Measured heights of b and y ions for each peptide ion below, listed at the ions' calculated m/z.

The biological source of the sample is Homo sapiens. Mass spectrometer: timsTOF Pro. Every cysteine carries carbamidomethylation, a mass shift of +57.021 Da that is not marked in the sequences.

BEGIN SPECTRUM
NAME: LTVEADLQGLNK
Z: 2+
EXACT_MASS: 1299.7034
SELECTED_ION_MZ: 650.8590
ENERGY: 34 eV
215.139 <0.13> [b2]
261.156 <0.14> [y2]
314.207 <0.14> [b3]
374.240 <0.09> [y3]
431.261 <0.21> [y4]
443.250 <0.15> [b4]
514.287 <0.10> [b5]
559.320 <0.46> [y5]
629.314 <0.15> [b6]
672.404 <0.41> [y6]
742.398 <0.14> [b7]
787.431 <0.85> [y7]
858.468 <0.80> [y8]
927.478 <0.07> [b9]
987.511 <0.97> [y9]
1040.562 <0.07> [b10]
1086.579 <1.00> [y10]
1187.627 <0.27> [y11]
END SPECTRUM

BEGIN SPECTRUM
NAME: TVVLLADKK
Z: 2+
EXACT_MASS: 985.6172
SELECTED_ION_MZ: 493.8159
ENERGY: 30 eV
201.123 <0.05> [b2]
275.208 <0.20> [y2]
300.192 <0.12> [b3]
390.235 <0.27> [y3]
413.276 <0.10> [b4]
461.272 <0.31> [y4]
526.360 <0.05> [b5]
574.356 <0.76> [y5]
597.397 <0.05> [b6]
687.440 <1.00> [y6]
786.508 <0.62> [y7]
840.519 <0.03> [b8]
885.577 <0.06> [y8]
END SPECTRUM

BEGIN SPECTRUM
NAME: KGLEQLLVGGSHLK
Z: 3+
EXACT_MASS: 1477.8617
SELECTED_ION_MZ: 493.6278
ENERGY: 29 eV
260.197 <0.07> [y2]
299.208 <0.12> [b3]
335.200 <0.09> [b6^2+]
349.203 <0.07> [y7^2+]
397.256 <0.12> [y3]
428.250 <0.07> [b4]
484.288 <0.09> [y4]
541.309 <0.06> [y5]
556.309 <0.18> [b5]
598.331 <1.00> [y6]
669.393 <0.75> [b6]
697.399 <0.43> [y7]
782.477 <0.52> [b7]
810.483 <0.13> [y8]
923.567 <0.05> [y9]
938.567 <0.05> [b9]
995.588 <0.06> [b10]
1180.668 <0.03> [y11]
END SPECTRUM

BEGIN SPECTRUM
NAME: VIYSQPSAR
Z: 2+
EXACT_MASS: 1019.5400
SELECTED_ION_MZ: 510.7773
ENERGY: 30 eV
430.241 <0.21> [y4]
558.299 <0.21> [y5]
591.314 <0.25> [b5]
645.331 <0.25> [y6]
808.395 <1.00> [y7]
921.479 <0.25> [y8]
END SPECTRUM

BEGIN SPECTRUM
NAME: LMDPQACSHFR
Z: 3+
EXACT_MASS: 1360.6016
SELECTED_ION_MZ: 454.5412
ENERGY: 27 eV
322.187 <0.13> [y2]
353.658 <0.25> [y5^2+]
360.159 <0.21> [b3]
389.177 <0.20> [y6^2+]
453.206 <0.26> [y7^2+]
459.246 <0.25> [y3]
501.732 <0.42> [y8^2+]
520.718 <0.25> [b9^2+]
546.278 <0.45> [y4]
559.246 <0.20> [y9^2+]
706.309 <0.34> [y5]
777.346 <1.00> [y6]
816.338 <0.19> [b7]
905.405 <0.49> [y7]
1002.457 <0.23> [y8]
1117.484 <0.14> [y9]
END SPECTRUM

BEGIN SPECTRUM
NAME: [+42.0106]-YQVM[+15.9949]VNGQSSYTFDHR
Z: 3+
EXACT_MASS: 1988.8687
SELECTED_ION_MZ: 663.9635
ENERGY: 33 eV
312.178 <1.00> [y2]
427.205 <0.52> [y3]
506.728 <0.68> [y8^2+]
574.273 <0.41> [y4]
656.289 <0.61> [y11^2+]
675.321 <0.91> [y5]
838.384 <0.55> [y6]
925.416 <0.36> [y7]
1012.448 <0.27> [y8]
END SPECTRUM

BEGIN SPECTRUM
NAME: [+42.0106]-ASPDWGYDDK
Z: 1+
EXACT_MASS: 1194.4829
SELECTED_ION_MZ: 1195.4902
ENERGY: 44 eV
540.230 <0.33> [y4]
597.251 <0.44> [y5]
599.246 <0.39> [b5]
783.331 <1.00> [y6]
995.411 <0.31> [y8]
END SPECTRUM